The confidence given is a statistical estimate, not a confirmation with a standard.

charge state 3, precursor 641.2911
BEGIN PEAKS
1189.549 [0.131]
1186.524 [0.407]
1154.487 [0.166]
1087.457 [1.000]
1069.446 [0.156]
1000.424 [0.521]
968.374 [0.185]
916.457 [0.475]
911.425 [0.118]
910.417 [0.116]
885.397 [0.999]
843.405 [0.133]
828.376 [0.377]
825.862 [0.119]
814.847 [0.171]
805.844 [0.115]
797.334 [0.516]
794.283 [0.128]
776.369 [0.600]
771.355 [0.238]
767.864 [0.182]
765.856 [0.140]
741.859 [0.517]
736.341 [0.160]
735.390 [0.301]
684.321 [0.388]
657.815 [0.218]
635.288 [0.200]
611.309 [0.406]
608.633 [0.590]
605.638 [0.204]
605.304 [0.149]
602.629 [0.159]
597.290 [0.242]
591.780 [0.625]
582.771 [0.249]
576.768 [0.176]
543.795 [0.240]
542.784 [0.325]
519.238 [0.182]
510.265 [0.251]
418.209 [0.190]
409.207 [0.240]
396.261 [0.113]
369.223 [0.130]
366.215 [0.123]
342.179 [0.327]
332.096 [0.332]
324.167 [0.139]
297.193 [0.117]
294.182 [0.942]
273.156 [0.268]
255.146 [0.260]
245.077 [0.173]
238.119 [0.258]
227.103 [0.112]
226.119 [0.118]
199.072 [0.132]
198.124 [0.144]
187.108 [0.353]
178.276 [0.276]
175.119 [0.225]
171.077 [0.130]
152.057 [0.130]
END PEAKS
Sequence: GSKS[+79.9663]PAKVSDGGSSSTDFK (0.98)
Modified residues: phosphorylation on S4; Bond coverage: 13 of 18; Order not shown by the fragments: G1-K3, P5-A6, S15-T16, F18-K19
Peak labels:
mz,ion
187.108,internal VS
255.146,b(3)-H2O
273.156,b(3)
294.182,y(2)
297.193,internal PAK
342.179,b(4)-H3PO4
369.223,b(8)-H3PO4(2+)
396.261,internal PAKV
409.207,y(3)
418.209,b(8)(2+)
519.238,b(10)(2+)
597.290,y(5)
608.633,p-H3PO4(3+)
635.288,p-H2O(3+)
657.815,y(13)(2+)
684.321,y(6)
736.341,b(7)
741.859,y(15)(2+)
765.856,b(17)-H3PO4(2+)
771.355,y(7)
776.369,y(16)-H3PO4(2+)
805.844,b(17)-H2O(2+)
814.847,b(17)(2+)
828.376,y(8)
885.397,y(9)
1000.424,y(10)
1069.446,y(11)-H2O
1087.457,y(11)
1186.524,y(12)

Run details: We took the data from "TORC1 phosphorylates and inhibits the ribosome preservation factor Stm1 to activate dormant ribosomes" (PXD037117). Species listed for the study: Saccharomyces cerevisiae and Homo sapiens. Sample details: extract: phosphopeptides (Fe(III)-IMAC enrichment). Instrument for these spectra: Orbitrap Fusion Lumos.